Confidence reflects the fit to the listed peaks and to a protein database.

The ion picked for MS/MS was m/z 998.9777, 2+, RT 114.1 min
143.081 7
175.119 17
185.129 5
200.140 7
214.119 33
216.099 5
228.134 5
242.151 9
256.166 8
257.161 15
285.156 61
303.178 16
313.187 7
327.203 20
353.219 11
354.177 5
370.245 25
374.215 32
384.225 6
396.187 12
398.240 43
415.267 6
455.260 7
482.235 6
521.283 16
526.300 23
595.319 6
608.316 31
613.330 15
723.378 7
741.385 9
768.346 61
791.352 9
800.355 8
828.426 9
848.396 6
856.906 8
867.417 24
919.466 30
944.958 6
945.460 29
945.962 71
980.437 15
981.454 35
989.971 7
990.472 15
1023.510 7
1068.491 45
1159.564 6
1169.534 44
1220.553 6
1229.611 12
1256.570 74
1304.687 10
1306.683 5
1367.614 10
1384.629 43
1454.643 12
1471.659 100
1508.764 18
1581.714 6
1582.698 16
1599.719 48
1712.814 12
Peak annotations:
y(1): 175.119
y(2): 303.178
y(3): 374.215
y(4): 521.283
y(5): 608.316
y(6): 768.346
y(7): 867.417
y(8): 981.454
y(9): 1068.491
y(10): 1169.534
y(11): 1256.570
y(12): 1384.629
y(13): 1471.659
y(14): 1599.719
y(14)(2+): 800.355
y(15): 1712.814
y(15)(2+): 856.906
b(2): 143.081
b(3): 214.119
b(4): 285.156
b(5): 398.240
b(6): 526.300
b(7): 613.330
b(8): 741.385
b(9): 828.426
b(13): 1229.611
y(13)-NH3: 1454.643
y(14)-H2O: 1581.714
y(14)-NH3: 1582.698
y(14)-H2O(2+): 791.352
y(15)-NH3(2+): 848.396
b(7)-H2O: 595.319
b(8)-H2O: 723.378
a(4): 257.161
a(5): 370.245
p-H2O(2+): 989.971
p-NH3(2+): 990.472
int AL: 185.129
int QS: 216.099
int LQ: 242.151
int AAL: 256.166
int ALQ: 313.187
int AAAL: 327.203
int AALQ: 384.225
Assignment: AAAALQSQSTSNVC(+57.02)SFAQR
Match probability: 0.99
Modified residues: carbamidomethylation on C14
Molecular formula: C81H133N27O30S
Theoretical neutral mass: 1995.9432 Da
Error: -1.2 ppm
Explained intensity: 79%
Bond coverage: 17 of 18
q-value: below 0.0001
Observed mass: 1995.941 Da
Order taken from the database: none

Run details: Sample conditions: organism: Synechococcus; treatment: cyanophage infection. Proteins were cut into peptides with trypsin. Peptides were fragmented with HCD and the spectra were recorded on Q Exactive.